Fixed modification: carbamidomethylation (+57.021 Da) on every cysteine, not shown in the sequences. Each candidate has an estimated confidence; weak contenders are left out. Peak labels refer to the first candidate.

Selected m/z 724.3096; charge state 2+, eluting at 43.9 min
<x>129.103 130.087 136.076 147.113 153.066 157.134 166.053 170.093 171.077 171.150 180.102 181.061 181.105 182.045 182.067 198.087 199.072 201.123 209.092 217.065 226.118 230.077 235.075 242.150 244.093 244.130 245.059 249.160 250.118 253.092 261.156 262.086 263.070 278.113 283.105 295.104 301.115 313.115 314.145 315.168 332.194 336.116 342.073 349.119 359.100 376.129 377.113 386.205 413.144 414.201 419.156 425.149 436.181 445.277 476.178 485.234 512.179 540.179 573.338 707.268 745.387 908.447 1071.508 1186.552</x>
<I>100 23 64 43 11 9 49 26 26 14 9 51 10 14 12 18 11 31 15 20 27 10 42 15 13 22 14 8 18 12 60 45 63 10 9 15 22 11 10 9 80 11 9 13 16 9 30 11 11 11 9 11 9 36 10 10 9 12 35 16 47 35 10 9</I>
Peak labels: 147.113 y1 | 261.156 y2 | 332.194 y3 | 445.277 y4 | 573.338 y6 | 745.387 y8 | 908.447 y9 | 1071.508 y10 | 1186.552 y11 | 262.086 b2 | 377.113 b3 | 540.179 b4 | 129.103 y1-H2O | 130.087 y1-NH3 | 244.130 y2-NH3 | 315.168 y3-NH3 | 198.087 b2-CH4SO | 245.059 b2-NH3 | 313.115 b3-CH4SO | 359.100 b3-H2O | 476.178 b4-CH4SO | 349.119 a3 | 512.179 a4 | 230.077 GDG internal | 235.075 M(ox)N(deam)-CO internal | 242.150 GAI internal | 244.093 DGA internal | 263.070 M(ox)N(deam) internal | 301.115 GDGA internal | 136.076 Imm-Y
Candidate: NM(ox)N(deam)YYGDGAIANK
Reliability: moderate, 80%
Other candidates: N(deam)M(ox)NYYGDGAIANK (very weak, 20%)
These differ only in where the modification sits.
Measured neutral mass: 1446.605 Da

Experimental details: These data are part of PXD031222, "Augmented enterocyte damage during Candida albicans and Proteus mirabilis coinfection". Organisms in this study: Candida albicans and Proteus mirabilis HI4320. Experimental condition: strain: HI4320; medium: KBM cell culture medium; treatment: none (unconditioned medium); time: 5 h. Digest: trypsin. The data come from Q Exactive HF.